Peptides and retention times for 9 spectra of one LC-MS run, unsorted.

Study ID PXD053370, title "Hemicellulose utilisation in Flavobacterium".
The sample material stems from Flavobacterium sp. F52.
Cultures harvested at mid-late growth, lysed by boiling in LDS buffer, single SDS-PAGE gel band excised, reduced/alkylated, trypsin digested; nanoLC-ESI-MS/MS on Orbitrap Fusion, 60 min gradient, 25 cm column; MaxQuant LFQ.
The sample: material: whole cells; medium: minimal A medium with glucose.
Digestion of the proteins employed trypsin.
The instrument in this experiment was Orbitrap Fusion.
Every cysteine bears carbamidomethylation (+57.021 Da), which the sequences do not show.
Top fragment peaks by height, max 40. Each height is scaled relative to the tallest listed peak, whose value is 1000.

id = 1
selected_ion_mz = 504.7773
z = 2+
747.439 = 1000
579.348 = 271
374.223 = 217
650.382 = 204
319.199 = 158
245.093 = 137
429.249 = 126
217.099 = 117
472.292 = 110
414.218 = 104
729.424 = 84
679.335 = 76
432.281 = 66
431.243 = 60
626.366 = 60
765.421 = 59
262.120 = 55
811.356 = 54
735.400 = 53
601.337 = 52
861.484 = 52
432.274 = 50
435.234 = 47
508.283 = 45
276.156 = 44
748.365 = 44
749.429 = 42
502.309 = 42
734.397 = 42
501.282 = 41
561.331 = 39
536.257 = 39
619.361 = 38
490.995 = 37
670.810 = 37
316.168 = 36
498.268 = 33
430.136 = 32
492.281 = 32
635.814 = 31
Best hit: FNPAFIATK 99%
Assigned peaks:
m/z 747.439: y7
m/z 579.348: y5
m/z 374.223: y7(2+)
m/z 650.382: y6
m/z 319.199: y3
m/z 245.093: b2-NH3
m/z 429.249: internal PAFI
m/z 729.424: y7-H2O
m/z 432.281: y4
m/z 431.243: y8(2+)
m/z 262.120: b2
m/z 601.337: internal PAFIAT
m/z 861.484: y8
m/z 561.331: y5-H2O
Retention time: 29.7 min

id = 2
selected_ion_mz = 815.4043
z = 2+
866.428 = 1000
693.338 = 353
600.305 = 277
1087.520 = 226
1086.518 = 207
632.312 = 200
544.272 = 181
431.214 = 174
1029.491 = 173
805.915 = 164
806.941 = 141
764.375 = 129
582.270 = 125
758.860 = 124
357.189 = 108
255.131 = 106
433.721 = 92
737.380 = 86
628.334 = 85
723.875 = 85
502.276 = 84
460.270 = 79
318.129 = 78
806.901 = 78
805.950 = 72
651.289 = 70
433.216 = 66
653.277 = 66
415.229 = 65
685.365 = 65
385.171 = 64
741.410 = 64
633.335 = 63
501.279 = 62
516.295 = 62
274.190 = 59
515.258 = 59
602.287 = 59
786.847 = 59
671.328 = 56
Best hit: IMWLGYPHMPTGAR 99%
Assigned peaks:
m/z 866.428: y8
m/z 693.338: y12(2+)
m/z 600.305: y11(2+)
m/z 1087.520: y10 isotope
m/z 1086.518: y10
m/z 632.312: y6
m/z 431.214: b3
m/z 1029.491: y9
m/z 764.375: b6
m/z 758.860: y13(2+)
m/z 433.721: y8(2+)
m/z 318.129: internal MW
m/z 806.901: precursor-NH3(2+)
m/z 501.279: y5
m/z 515.258: y9(2+)
Retention time: 38.2 min

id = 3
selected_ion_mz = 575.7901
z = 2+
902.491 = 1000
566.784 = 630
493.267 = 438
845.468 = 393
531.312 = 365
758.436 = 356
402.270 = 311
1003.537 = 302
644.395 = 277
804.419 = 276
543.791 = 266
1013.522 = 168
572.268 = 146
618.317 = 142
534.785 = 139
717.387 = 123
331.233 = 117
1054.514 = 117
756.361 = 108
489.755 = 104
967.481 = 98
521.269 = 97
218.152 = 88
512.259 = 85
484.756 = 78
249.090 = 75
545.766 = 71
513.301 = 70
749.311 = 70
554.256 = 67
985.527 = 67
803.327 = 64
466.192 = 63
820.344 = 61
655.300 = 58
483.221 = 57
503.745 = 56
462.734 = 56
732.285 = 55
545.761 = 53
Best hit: M(+15.99)QGSSLEAIAK 99%
Assigned peaks:
m/z 566.784: precursor-H2O(2+)
m/z 493.267: y10-H2O(2+)
m/z 531.312: y5
m/z 402.270: y4
m/z 1003.537: y10
m/z 644.395: y6
m/z 543.791: precursor-CH4SO(2+)
m/z 331.233: y3
m/z 218.152: y2
m/z 513.301: y5-H2O
m/z 749.311: b7
m/z 985.527: y10-H2O
m/z 803.327: b8-NH3
m/z 820.344: b8
m/z 732.285: b7-NH3
Retention time: 19.6 min

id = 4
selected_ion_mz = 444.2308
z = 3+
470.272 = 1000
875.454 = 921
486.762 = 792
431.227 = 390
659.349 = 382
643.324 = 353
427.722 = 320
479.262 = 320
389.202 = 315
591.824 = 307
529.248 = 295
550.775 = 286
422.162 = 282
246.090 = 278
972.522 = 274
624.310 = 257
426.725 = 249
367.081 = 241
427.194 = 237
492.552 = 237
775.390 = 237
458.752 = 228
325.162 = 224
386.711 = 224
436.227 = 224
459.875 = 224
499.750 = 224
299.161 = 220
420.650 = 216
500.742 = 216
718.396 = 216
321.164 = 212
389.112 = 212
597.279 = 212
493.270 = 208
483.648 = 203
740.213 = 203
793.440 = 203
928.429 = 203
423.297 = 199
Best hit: MNLPYEIHVSK 99%
Assigned peaks:
m/z 470.272: y4
m/z 875.454: y7
m/z 486.762: y8(2+)
m/z 479.262: internal EIHV
m/z 246.090: b2
m/z 972.522: y8
m/z 499.750: b8(2+)
Retention time: 30.3 min

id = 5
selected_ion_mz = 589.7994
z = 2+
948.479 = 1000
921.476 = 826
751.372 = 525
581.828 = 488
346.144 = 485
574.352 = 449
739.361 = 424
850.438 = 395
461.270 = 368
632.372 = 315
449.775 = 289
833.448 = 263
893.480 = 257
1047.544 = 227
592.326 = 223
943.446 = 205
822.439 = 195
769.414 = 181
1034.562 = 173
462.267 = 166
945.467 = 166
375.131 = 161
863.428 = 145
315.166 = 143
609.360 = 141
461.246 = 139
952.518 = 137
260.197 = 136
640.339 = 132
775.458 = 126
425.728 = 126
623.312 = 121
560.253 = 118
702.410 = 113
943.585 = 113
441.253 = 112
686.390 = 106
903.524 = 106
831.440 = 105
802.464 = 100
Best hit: MVDMQLSNIK 99%
Assigned peaks:
m/z 948.479: y8
m/z 346.144: b3
m/z 574.352: y5
m/z 461.270: y4
m/z 833.448: y7
m/z 1047.544: y9
m/z 375.131: internal DMQ
m/z 315.166: internal LSN
m/z 260.197: y2
m/z 702.410: y6
Retention time: 29.3 min

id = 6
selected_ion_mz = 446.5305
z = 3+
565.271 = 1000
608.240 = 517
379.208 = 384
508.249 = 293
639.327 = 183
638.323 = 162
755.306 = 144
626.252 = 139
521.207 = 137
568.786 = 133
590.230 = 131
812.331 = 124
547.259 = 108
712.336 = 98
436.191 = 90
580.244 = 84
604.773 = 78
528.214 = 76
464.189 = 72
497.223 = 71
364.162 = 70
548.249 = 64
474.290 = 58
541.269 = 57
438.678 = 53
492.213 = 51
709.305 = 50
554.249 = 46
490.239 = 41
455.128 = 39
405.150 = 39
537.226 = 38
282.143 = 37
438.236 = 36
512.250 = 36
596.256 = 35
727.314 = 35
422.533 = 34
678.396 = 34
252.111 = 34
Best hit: ETNHGSFGEGFR 99%
Assigned peaks:
m/z 565.271: y5
m/z 608.240: b6-H2O
m/z 379.208: y3
m/z 508.249: y4
m/z 755.306: b7-H2O
m/z 626.252: b6
m/z 521.207: b5-H2O
m/z 812.331: b8-H2O
m/z 547.259: y5-H2O
m/z 712.336: y6
m/z 604.773: y11(2+)
m/z 464.189: b4-H2O
m/z 497.223: y9(2+)
m/z 548.249: y5-NH3
m/z 554.249: y10(2+)
m/z 490.239: y4-H2O
m/z 596.256: y11-NH3(2+)
Retention time: 17.9 min

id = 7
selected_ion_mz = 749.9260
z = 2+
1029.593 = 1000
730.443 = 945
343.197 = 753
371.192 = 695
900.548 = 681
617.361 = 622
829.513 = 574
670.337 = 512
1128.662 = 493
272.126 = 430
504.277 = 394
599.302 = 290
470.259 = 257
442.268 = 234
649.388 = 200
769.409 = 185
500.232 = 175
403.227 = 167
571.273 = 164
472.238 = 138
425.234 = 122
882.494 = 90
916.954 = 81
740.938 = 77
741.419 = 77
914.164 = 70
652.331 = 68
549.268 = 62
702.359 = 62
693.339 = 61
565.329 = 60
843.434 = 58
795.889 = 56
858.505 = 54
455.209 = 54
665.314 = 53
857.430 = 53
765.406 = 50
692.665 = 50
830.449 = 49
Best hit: VGDVVEAVILTLDR 99%
Assigned peaks:
m/z 1029.593: y9
m/z 730.443: y6
m/z 343.197: a4
m/z 371.192: b4
m/z 900.548: y8
m/z 617.361: y5
m/z 829.513: y7
m/z 670.337: b7
m/z 1128.662: y10
m/z 272.126: b3
m/z 504.277: y4
m/z 599.302: b6
m/z 470.259: b5
m/z 442.268: y8-NH3(2+)
m/z 769.409: b8
m/z 403.227: y3
m/z 882.494: b9
m/z 741.419: precursor-NH3(2+)
m/z 652.331: b7-H2O
Retention time: 45.9 min

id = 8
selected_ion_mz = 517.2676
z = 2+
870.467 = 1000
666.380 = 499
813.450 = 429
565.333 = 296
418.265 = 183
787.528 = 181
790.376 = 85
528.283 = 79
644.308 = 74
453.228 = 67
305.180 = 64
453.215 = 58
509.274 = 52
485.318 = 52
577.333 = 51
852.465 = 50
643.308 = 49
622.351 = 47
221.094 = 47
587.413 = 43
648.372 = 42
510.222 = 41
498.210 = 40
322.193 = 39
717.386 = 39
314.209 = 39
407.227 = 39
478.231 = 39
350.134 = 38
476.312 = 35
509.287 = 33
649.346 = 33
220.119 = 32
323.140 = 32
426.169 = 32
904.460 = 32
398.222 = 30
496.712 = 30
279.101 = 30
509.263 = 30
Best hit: YGFTFLGTK 99%
Assigned peaks:
m/z 870.467: y8
m/z 666.380: y6
m/z 813.450: y7
m/z 565.333: y5
m/z 418.265: y4
m/z 305.180: y3
m/z 453.215: internal GFTF
m/z 509.274: internal FTFL
m/z 852.465: y8-H2O
m/z 221.094: b2
m/z 648.372: y6-H2O
m/z 407.227: y7(2+)
m/z 649.346: y6-NH3
m/z 398.222: y7-H2O(2+)
Retention time: 37.9 min

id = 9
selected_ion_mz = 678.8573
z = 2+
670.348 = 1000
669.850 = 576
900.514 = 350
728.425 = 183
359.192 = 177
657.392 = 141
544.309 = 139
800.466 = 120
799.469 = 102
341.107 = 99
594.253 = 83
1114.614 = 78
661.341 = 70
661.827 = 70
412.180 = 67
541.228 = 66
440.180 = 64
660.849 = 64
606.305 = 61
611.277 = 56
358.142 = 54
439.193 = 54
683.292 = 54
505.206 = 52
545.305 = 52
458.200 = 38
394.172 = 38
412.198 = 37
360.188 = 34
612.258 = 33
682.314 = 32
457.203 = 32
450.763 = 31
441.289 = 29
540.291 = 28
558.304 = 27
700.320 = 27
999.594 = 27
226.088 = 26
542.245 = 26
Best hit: QNDVTAALGKPDK 99%
Assigned peaks:
m/z 670.348: precursor-NH3(2+)
m/z 669.850: precursor-H2O(2+)
m/z 900.514: y9
m/z 728.425: y7
m/z 359.192: y3
m/z 657.392: y6
m/z 544.309: y5
m/z 799.469: y8
m/z 341.107: b3-NH3
m/z 1114.614: y11
m/z 541.228: b5-NH3
m/z 440.180: b4-NH3
m/z 606.305: y12-NH3(2+)
m/z 611.277: b6-H2O
m/z 358.142: b3
m/z 439.193: b4-H2O
m/z 683.292: b7-NH3
m/z 612.258: b6-NH3
m/z 682.314: b7-H2O
m/z 457.203: b4
m/z 450.763: y9(2+)
m/z 700.320: b7
m/z 999.594: y10
Retention time: 17.0 min